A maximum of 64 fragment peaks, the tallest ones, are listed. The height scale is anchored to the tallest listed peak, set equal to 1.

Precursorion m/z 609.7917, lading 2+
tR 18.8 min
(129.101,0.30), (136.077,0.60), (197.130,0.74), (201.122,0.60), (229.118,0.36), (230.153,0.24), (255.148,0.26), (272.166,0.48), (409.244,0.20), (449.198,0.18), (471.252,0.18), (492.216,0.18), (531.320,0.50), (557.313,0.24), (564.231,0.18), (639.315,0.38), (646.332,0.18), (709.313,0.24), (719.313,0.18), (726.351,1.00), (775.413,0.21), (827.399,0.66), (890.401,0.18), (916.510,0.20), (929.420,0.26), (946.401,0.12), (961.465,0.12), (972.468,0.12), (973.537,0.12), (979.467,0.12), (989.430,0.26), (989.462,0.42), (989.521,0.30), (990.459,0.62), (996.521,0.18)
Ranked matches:
1. DLYTSTEHPR (confidence 0.99)
Chemical formula: C52H79N15O19
Intensity explained: 48%
Bonds covered: 5 of 9
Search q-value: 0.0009
Protein's organism: Mus musculus
Measured neutral mass: 1217.569 Da
Residues the ladder does not order: D1-L2, T6-H8, P9-R10
Fragment annotation:
726.351: y6
827.399: y7
990.459: y8
136.077: imm(Y)
201.122: a2
272.166: y2
639.315: y5
229.118: b2
255.148: y2-17
709.313: y6-17
972.468: y8-18

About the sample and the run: The sample comes from Mus musculus. Cleavage enzyme: trypsin. What were the spectra measured on? TripleTOF 5600.